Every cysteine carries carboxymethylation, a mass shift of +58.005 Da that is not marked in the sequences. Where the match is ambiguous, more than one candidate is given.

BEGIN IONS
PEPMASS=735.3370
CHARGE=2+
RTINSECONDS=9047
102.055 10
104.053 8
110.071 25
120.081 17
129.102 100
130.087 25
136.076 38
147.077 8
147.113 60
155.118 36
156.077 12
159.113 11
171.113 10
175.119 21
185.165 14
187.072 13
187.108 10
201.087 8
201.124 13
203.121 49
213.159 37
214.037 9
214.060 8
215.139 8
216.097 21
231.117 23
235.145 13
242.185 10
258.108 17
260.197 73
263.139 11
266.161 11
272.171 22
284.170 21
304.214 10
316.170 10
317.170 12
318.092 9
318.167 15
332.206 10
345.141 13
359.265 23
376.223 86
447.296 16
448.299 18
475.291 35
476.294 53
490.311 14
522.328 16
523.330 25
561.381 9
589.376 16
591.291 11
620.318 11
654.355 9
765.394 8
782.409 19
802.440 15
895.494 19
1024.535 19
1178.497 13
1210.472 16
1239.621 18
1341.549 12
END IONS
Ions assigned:
147.113	y1+ +K
260.197	y2+ +I
591.291	y5+ +SED
1178.497	y10+
1341.549	y11+ +Y
1210.472	b10+
129.102	y1-H2O+
130.087	y1-NH3+
242.185	y2-H2O+
102.055	immonium E
136.076	immonium Y
Peptide call: KYDDEDISEDIK
ID confidence: very likely
Mods: none
Monoisotopic mass: 1468.6569 Da
Error: +1.7 ppm
Measured neutral mass: 1468.659 Da
Termini: one end was not made by the enzyme
Residues whose order the peaks leave open: D3-I7, S8-D10

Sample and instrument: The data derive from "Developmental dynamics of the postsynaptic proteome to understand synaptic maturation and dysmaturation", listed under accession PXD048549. The study covers Callithrix jacchus and Mus musculus. Postsynaptic density purified by differential and sucrose gradient centrifugation; reduction, carboxymethylation, desalting, trypsin digestion; nano-LC C18 250 min gradient on Q Exactive HF-X, positive mode, top-10 data-dependent acquisition, label-free quantification. The peptides result from digestion with trypsin. Fragment spectra were generated by HCD and measured on Q Exactive HF-X.